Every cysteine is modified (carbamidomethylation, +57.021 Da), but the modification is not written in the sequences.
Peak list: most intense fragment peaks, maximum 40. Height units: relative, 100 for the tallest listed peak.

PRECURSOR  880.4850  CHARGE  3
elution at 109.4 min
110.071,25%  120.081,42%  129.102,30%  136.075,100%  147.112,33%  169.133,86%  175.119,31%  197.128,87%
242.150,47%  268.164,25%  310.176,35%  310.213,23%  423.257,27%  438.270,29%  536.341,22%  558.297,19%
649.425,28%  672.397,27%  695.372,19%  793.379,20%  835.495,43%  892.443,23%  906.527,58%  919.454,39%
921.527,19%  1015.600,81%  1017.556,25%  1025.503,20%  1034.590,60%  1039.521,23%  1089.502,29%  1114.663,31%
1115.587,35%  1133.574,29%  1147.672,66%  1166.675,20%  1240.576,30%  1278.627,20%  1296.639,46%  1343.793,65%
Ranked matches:
1. [Gln->pyro-Glu]-QKHDGTVGLLTYPVLQAADILLYK [near certain, 99%]
Modifications: cyclisation to pyroglutamate on the N-terminus; Molecular formula: C123H195N29O35; Calculated monoisotopic mass: 2638.4370 Da; Precursor error: -1.5 ppm; Explained intensity: 73%; Bonds covered: 12 of 23; Protein: Tryptophan--tRNA ligase, mitochondrial (WARS2, Q9UGM6); Position in protein: 149-172; Precursor neutral mass: 2638.433 Da; Residues the ladder does not order: Q1-L9, L10-T11, P13-V14, A18-D19
Explained peaks: immonium Y 136.075, internal PV 197.128, internal PV-28 169.133, y10 1147.672, y12 1343.793, y9 1034.590, y8 906.527, internal LQ 242.150, b12 1296.639, y7 835.495, b9 919.454, y2 310.176, b11-18 1115.587, y1 147.112, y1-18 129.102, b11 1133.574, internal PVLQ 438.270, y5 649.425, y12(2+) 672.397, y3 423.257, immonium H 110.071, y9-17 1017.556, internal PVL 310.213, y4 536.341, b12-18 1278.627, b11-18(2+) 558.297

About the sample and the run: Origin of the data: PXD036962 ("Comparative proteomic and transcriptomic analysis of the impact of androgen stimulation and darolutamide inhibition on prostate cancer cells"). The sample is from Homo sapiens. Proteolysis: trypsin. Spectra from Q Exactive Plus, fragmentation method HCD.